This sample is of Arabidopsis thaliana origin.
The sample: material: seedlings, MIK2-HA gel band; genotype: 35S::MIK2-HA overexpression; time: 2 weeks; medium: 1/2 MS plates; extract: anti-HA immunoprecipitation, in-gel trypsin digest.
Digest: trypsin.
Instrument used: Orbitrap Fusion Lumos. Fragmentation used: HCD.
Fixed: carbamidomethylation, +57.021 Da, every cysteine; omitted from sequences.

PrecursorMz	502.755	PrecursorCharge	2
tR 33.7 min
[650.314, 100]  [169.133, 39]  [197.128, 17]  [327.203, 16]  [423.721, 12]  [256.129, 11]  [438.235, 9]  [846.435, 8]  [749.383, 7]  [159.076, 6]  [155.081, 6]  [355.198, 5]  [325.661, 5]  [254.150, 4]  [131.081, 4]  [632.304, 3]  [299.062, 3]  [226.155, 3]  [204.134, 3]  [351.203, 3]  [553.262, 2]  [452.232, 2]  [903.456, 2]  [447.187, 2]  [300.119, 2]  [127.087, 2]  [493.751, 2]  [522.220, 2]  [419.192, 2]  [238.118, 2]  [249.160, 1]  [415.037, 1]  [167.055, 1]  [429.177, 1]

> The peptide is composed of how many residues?
A total of 10 residues.

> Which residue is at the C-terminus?
Lysine [K].

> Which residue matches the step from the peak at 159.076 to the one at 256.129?
Gap of 97.053 observed, consistent with residue mass 97.053 for proline (P).

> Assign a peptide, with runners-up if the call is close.
TGPVPDSFGK
P(correct): 99%
Runners-up: none

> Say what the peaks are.
y(2): 204.13
y(3): 351.20
y(4): 438.24
y(5): 553.26
y(6): 650.31
y(6)++: 325.66
y(7): 749.38
y(8): 846.44
y(8)++: 423.72
y(9): 903.46
y(9)++: 452.23
b(2): 159.08
b(3): 256.13
b(4): 355.20
y(6)-H2O: 632.30
b(3)-H2O: 238.12
a(2): 131.08
a(4): 327.20
p-H2O++: 493.75
internal GP-CO: 127.09
internal GP: 155.08
internal PV-CO: 169.13
internal PV: 197.13
internal GPV: 254.15
internal PDS: 300.12
internal PDSF: 447.19

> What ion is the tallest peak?
m/z 650.314, ion y(6), the last 6 residues (PDSFGK), charge 1+.

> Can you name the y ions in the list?
y2, y3, y4, y5, y6, y7, y8 and y9.

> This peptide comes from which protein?
MDIS1-interacting receptor like kinase 2 (MIK2, Q8VZG8), residues 347 to 356 (shared; other genes: 4).

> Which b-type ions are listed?
b2, b3 and b4.